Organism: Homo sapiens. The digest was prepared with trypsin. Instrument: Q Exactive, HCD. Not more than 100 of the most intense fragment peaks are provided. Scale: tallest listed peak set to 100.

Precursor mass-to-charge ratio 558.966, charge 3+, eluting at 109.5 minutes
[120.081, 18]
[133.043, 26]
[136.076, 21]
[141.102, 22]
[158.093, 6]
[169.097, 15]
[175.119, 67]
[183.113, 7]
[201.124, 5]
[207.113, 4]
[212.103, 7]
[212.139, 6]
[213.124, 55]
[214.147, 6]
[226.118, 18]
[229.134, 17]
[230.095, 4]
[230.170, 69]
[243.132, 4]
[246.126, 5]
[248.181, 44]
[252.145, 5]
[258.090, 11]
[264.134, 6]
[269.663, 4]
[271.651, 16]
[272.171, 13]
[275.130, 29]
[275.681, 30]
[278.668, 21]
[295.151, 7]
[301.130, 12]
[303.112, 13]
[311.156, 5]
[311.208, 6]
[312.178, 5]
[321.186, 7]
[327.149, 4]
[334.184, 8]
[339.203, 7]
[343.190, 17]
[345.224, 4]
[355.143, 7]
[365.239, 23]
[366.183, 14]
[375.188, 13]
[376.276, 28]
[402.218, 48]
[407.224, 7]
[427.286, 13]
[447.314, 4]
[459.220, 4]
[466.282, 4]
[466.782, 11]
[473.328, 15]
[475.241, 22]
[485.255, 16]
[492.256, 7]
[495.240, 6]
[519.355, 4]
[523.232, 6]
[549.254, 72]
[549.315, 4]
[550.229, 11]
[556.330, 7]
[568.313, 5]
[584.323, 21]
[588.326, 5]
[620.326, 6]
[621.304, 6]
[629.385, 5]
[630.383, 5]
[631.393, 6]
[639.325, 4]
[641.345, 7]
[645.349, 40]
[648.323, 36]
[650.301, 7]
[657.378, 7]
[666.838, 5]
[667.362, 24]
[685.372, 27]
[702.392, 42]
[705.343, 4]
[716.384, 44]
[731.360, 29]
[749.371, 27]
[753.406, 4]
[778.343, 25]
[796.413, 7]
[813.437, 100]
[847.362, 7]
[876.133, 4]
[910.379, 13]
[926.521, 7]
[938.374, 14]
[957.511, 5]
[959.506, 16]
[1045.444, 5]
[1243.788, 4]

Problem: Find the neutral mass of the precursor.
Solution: Evaluating 3 × (m/z − 1.00728) gives 1673.876 Da.

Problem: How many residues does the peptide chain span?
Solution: The peptide has 13 residues.

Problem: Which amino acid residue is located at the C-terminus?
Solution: It is arginine (R).

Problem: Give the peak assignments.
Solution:
m/z 175.12: y1
m/z 312.18: y2
m/z 475.24: y3
m/z 588.33: y4
m/z 645.35: y5
m/z 716.38: y6
m/z 813.44: y7
m/z 407.22: y7++
m/z 926.52: y8
m/z 402.22: b2
m/z 549.25: b3
m/z 648.32: b4
m/z 749.37: b5
m/z 959.51: b7
m/z 158.09: y1-NH3
m/z 295.15: y2-NH3
m/z 796.41: y7-NH3
m/z 485.26: b3-CH4SO
m/z 584.32: b4-CH4SO
m/z 685.37: b5-CH4SO
m/z 731.36: b5-H2O
m/z 620.33: a4
m/z 226.12: int. PAG
m/z 339.20: int. LPAG
m/z 639.33: int. PAGIYH
m/z 136.08: immonium Y
m/z 230.17: whole tag

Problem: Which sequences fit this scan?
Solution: (tmt)-GDM(ox)VTLPAGIYHR, 0.99

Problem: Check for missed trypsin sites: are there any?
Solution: None present.

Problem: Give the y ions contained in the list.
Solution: y1, y2, y3, y4, y5, y6, y7 and y8.

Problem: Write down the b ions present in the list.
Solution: b2, b3, b4, b5 and b7.

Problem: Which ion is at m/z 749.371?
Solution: The annotation at m/z 749.371 is b5, which stands for the first 5 residues (GDMVT), charge 1+.